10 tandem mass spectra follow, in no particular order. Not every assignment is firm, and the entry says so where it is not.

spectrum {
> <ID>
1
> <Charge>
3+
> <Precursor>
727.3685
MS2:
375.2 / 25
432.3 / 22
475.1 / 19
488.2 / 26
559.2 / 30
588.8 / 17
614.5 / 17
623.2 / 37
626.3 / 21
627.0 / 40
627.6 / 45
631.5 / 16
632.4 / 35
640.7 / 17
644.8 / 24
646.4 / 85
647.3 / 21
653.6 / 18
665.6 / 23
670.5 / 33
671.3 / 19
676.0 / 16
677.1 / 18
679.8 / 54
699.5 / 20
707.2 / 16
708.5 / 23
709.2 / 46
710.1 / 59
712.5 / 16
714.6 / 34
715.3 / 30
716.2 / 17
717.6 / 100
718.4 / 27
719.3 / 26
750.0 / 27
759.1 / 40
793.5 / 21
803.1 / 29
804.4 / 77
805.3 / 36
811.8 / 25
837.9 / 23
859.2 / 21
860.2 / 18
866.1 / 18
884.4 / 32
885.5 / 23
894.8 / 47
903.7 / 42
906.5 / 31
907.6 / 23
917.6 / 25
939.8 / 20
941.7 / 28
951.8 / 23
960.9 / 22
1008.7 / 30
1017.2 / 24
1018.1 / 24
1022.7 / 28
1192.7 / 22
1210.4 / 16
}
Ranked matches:
* SAASHVMTVYESLSASAIDIK | confident
Mods: none | Bond coverage: 9 of 20 | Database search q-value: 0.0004
Peak annotations:
* 717.6 = y7
* 646.4 = y6
* 804.4 = y8
* 679.8 = b13-H2O++
* 903.7 = b18++
* 623.2 = b12-H2O++
* 805.3 = y8 isotope
* 632.4 = b12++
* 884.4 = b9
* 1008.7 = b20-H2O++
* 718.4 = y7 isotope
* 488.2 = y4
* 375.2 = y3
* 917.6 = y9
* 837.9 = b17-H2O++
* 885.5 = b9 isotope
* 960.9 = b19++
* 647.3 = y6 isotope
* 588.8 = b11++

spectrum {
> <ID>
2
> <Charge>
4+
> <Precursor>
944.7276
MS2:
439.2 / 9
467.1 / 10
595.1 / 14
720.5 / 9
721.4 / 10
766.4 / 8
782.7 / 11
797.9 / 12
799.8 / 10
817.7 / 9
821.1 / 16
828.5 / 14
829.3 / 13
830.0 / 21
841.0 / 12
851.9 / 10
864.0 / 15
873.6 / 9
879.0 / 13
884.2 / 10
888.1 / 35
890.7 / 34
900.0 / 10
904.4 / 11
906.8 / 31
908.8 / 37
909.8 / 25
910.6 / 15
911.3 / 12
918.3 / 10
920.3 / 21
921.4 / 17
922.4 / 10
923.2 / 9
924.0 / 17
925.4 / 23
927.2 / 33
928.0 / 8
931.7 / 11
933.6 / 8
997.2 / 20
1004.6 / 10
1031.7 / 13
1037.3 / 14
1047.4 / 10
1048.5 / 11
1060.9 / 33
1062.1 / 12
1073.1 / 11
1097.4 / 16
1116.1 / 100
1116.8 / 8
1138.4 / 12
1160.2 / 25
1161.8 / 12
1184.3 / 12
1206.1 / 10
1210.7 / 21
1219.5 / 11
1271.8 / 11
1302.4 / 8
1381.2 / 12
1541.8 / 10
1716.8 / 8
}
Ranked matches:
* SPDVAPQSKPEAPAASVAASEEPTPTVAASDVSQAVVSK | tentative
Peak annotations:
* 888.1 = b19++
* 1060.9 = b22++
* 1037.3 = y21++
* 879.0 = b19-H2O++
* 1161.8 = y12
* 931.7 = b20++
* 817.7 = y8

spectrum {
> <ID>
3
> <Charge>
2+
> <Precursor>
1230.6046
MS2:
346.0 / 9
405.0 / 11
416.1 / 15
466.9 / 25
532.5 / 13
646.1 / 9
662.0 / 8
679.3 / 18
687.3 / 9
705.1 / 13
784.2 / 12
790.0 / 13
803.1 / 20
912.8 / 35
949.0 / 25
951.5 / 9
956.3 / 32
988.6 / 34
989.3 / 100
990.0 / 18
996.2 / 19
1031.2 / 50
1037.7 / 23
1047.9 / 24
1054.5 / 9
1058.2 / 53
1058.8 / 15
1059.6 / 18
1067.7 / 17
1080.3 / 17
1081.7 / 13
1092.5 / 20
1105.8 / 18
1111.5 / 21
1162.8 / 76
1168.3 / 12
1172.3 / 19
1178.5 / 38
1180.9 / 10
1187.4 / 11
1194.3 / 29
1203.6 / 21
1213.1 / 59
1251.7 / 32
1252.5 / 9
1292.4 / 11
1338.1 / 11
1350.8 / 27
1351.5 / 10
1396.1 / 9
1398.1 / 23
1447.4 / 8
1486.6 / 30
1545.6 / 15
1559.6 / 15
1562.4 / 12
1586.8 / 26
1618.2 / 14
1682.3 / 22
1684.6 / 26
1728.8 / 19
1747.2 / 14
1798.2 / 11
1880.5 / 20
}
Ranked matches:
* VGSGPSPPVGFQVAANYVAMDPSGR | fairly confident
Mods: none | Bond coverage: 5 of 24 | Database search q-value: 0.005
Peak annotations:
* 988.6 = y19++
* 1251.7 = y12
* 1350.8 = y13
* 1092.5 = y10-NH3 or b12-H2O
* 679.3 = b8
* 416.1 = y4

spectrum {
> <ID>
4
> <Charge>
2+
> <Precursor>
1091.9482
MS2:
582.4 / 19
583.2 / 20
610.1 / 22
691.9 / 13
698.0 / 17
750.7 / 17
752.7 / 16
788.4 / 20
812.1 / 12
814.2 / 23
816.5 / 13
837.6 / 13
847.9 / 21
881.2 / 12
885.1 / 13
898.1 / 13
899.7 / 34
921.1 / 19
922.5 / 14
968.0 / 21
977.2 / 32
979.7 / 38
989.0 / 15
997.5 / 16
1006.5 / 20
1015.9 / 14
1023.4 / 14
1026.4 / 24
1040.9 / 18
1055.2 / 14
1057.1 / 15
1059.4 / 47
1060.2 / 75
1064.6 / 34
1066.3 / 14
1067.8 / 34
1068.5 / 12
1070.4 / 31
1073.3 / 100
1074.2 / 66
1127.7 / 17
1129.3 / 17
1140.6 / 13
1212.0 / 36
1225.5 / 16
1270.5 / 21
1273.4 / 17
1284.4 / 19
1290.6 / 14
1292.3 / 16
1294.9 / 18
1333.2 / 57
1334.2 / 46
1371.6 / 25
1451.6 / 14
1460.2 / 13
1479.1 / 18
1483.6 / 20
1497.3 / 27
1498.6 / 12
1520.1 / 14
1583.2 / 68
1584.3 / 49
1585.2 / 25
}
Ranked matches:
* GIGDGTVSYGM[Oxidation]DDSDDIFM[Oxidation]R | fairly confident
Mods: oxidation on M11 and oxidation on M19 | Bond coverage: 5 of 19 | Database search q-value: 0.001
Peak annotations:
* 1583.2 = y13
* 1333.2 = y11
* 1584.3 = y13 isotope
* 1334.2 = y11 isotope
* 1371.6 = b14
* 1284.4 = b13
* 582.4 = y4 or b7-H2O
* 1129.3 = y9
* 812.1 = y6
* 881.2 = y7-H2O

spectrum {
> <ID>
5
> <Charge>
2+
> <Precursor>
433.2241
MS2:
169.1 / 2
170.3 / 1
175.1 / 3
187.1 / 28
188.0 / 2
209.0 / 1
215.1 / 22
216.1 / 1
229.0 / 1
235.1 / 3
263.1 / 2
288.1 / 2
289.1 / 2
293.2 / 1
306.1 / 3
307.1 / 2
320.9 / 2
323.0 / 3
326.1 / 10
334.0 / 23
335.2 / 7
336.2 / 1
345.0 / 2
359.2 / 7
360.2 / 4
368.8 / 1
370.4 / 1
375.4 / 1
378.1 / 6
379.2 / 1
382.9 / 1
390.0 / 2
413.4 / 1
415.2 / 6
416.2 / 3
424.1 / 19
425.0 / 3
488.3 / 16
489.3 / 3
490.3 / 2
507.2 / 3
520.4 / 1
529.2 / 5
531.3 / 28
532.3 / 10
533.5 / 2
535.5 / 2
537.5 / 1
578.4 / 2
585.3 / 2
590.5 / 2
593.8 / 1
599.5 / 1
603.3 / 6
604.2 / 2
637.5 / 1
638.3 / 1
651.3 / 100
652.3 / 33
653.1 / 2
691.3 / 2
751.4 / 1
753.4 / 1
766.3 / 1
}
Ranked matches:
* DVYEALR | confident
Mods: none | Bond coverage: 5 of 6 | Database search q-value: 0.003
Peak annotations:
* 651.3 = y5
* 652.3 = y5 isotope
* 187.1 = a2
* 215.1 = b2
* 424.1 = precursor-H2O++
* 488.3 = y4
* 326.1 = y5++
* 359.2 = y3
* 378.1 = b3
* 507.2 = b4
* 175.1 = y1
* 691.3 = b6
* 288.1 = y2
* 379.2 = b3 isotope

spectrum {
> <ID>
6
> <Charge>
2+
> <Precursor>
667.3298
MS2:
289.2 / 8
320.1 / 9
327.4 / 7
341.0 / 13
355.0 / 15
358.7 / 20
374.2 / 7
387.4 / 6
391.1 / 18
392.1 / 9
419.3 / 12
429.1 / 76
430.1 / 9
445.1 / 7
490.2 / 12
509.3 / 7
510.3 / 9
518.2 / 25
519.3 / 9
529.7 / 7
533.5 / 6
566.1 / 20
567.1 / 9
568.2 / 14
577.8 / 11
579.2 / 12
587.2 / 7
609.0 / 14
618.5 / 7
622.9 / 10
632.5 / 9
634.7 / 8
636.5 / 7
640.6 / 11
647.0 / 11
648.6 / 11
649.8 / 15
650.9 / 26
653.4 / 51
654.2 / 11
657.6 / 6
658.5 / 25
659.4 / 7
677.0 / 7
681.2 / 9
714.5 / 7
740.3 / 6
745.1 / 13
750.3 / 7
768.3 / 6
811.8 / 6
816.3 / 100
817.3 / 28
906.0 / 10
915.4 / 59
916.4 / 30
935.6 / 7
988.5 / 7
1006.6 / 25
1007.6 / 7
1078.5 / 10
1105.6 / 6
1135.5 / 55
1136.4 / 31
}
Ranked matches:
* VVGYVYSGYGNR | confident
Mods: none | Bond coverage: 9 of 11 | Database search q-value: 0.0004
Peak annotations:
* 816.3 = y7
* 915.4 = y8
* 1135.5 = y10
* 653.4 = y6
* 1136.4 = y10 isotope
* 916.4 = y8 isotope
* 817.3 = y7 isotope
* 518.2 = b5
* 658.5 = precursor-H2O++
* 566.1 = y5
* 391.1 = a4
* 568.2 = y10++
* 419.3 = b4
* 490.2 = a5
* 1078.5 = y9
* 567.1 = y5 isotope
* 681.2 = b6
* 519.3 = b5 isotope
* 289.2 = y2
* 750.3 = b7-H2O
* 327.4 = y6++
* 988.5 = b9
* 509.3 = y4
* 768.3 = b7

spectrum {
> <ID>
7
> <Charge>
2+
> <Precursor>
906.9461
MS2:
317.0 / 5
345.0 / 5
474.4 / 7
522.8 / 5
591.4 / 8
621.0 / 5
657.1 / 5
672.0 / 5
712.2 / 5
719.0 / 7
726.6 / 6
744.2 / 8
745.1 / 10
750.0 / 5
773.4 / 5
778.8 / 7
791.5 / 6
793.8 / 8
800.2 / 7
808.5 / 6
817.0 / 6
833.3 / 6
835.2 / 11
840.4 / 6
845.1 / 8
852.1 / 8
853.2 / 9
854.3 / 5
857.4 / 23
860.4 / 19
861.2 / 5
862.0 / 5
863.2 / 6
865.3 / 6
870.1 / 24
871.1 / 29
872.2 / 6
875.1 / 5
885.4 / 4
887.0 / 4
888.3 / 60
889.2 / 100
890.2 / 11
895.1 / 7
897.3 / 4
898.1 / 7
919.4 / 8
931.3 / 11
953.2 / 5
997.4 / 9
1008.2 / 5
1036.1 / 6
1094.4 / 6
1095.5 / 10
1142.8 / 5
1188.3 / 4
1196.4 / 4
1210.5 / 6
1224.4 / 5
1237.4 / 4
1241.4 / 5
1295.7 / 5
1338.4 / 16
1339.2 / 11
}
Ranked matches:
* VPFMDEYASSLVEAVR | confident
Mods: none | Bond coverage: 7 of 15 | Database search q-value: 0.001
Peak annotations:
* 857.4 = y15++
* 860.4 = y8
* 1338.4 = y12
* 931.3 = y9
* 719.0 = b6
* 1094.4 = y10
* 345.0 = y3
* 773.4 = y7
* 861.2 = y8 isotope
* 953.2 = b8

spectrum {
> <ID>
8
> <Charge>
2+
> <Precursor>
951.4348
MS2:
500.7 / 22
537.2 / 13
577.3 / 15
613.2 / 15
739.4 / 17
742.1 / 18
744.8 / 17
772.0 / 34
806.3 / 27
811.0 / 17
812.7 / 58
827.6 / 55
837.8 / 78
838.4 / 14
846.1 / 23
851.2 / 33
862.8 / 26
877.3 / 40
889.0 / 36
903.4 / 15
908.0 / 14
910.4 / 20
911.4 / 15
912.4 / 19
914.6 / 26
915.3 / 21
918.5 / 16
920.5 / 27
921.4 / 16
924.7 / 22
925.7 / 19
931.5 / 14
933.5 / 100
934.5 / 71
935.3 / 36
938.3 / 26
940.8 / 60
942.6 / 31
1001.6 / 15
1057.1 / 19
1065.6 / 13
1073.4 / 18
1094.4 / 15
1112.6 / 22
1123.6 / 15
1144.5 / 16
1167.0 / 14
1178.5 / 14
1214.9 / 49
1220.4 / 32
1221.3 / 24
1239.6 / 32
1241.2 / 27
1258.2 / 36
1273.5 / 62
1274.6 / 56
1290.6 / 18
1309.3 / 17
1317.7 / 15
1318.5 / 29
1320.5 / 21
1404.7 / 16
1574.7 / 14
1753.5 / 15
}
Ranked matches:
* NATNVEEAFM[Oxidation]TM[Oxidation]AAEIK | fairly confident
Mods: oxidation on M10 and oxidation on M12 | Bond coverage: 4 of 16 | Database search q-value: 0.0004
Peak annotations:
* 1273.5 = y11
* 1274.6 = y11 isotope
* 942.6 = precursor-H2O++
* 1073.4 = y9
* 1144.5 = y10
* 1123.6 = b10
* 537.2 = y9++

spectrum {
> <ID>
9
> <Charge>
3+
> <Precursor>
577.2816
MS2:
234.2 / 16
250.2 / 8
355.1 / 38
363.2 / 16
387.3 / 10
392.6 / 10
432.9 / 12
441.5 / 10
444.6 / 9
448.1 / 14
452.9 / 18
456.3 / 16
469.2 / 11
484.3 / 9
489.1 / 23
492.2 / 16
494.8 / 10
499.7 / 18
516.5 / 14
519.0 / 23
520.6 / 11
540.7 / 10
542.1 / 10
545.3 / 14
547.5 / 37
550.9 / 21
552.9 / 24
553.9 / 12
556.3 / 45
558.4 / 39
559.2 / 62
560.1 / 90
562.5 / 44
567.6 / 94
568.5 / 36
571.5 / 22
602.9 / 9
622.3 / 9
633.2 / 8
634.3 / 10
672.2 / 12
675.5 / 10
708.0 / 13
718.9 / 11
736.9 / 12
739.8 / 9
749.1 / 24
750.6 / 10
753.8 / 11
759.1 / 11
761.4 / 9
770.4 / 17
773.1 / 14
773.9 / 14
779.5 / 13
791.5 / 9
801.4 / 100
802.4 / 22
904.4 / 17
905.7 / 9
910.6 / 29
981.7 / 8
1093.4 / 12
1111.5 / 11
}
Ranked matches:
* KGEATFFEAEKEESK | confident
Mods: none | Bond coverage: 9 of 14 | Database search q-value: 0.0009
Peak annotations:
* 801.4 = y14++
* 910.6 = b8
* 749.1 = b13++
* 571.5 = precursor-H2O+++
* 234.2 = y2
* 363.2 = y3
* 492.2 = y4
* 773.1 = y13++
* 675.5 = b12-H2O++
* 634.3 = b6
* 622.3 = y10++
* 981.7 = b9

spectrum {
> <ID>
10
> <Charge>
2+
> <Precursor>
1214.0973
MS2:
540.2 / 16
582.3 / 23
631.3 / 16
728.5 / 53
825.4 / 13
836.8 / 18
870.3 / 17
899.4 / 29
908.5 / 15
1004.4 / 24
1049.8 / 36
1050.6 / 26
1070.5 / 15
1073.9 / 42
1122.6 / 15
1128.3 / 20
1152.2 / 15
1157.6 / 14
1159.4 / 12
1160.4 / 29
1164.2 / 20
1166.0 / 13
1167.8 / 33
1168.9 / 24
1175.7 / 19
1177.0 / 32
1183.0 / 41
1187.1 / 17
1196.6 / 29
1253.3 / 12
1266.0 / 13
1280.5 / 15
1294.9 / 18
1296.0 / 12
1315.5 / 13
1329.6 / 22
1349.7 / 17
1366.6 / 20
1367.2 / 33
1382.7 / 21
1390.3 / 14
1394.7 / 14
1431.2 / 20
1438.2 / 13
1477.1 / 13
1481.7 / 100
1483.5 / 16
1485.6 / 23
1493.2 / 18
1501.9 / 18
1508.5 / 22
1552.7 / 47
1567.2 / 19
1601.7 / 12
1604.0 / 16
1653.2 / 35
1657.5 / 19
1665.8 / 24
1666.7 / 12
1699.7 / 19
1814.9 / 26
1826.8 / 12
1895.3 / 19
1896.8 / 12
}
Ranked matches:
* GPYSEDLLASGGGYGFGAPVPIFR | fairly confident
* PGYSEDLLASGGGYGFGAPVPIFR | doubtful
The order of two neighbouring residues is in doubt.
Mods: none | Bond coverage: 6 of 23 | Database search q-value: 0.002
Peak annotations for the first candidate:
* 1481.7 = y15
* 728.5 = y6
* 1552.7 = y16
* 1665.8 = y17
* 1699.7 = b18
* 631.3 = y5 or b6-H2O
* 1280.5 = y12
* 1394.7 = y14
* 1666.7 = y17 isotope

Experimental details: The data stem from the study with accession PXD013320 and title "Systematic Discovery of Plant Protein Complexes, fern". Sample species: Ceratopteris richardii. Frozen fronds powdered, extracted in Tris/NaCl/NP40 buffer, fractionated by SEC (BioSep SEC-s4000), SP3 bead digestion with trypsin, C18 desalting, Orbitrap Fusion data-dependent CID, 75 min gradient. Protein cleavage by trypsin. Spectrometer: Orbitrap Fusion. Expect fragment mass errors of up to 0.5 m/z.